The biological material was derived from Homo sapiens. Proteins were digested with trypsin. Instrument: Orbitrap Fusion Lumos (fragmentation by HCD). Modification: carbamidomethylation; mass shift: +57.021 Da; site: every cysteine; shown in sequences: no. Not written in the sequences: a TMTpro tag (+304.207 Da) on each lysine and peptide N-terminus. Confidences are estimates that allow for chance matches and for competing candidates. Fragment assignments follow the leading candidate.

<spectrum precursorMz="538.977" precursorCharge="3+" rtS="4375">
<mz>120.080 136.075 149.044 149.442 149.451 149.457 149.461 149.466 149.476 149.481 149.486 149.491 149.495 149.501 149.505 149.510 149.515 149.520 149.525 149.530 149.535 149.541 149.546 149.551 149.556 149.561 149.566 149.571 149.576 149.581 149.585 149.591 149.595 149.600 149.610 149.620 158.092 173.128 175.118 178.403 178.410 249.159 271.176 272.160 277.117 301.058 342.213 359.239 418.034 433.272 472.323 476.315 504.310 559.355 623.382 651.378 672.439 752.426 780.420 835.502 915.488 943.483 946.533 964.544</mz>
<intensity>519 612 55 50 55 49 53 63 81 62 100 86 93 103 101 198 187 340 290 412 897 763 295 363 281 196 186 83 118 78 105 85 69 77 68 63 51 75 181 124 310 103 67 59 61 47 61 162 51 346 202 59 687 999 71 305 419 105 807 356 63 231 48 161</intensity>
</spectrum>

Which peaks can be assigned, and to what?
- y1 +R, 175.118
- y3 +AL, 359.239
- y4 +I, 472.323
- y5 +S, 559.355
- y6 +I, 672.439
- y7 +Y, 835.502
- y8 +E, 964.544
- b1 +Q, 433.272
- b2 +A, 504.310
- b3 +F, 651.378
- b4 +E, 780.420
- b5 +Y, 943.483
- y1-NH3, 158.092
- y2-NH3, 271.176
- y3-NH3, 342.213
- y8-H2O, 946.533
- a2, 476.315
- a3, 623.382
- a4, 752.426
- a5, 915.488
- SIA internal, 272.160
- FE internal, 277.117
- F immonium, 120.080
- Y immonium, 136.075

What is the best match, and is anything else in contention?
QAFEYISIALR (confident)

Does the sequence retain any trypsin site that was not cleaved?
None present.

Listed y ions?
y1, y3, y4, y5, y6, y7 and y8.

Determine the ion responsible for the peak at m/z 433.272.
You are looking at b1 at m/z 433.272, which corresponds to the first residue (Q), charge 1+.

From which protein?
Spastin (SPAST, Q9UBP0), residues 122 to 132.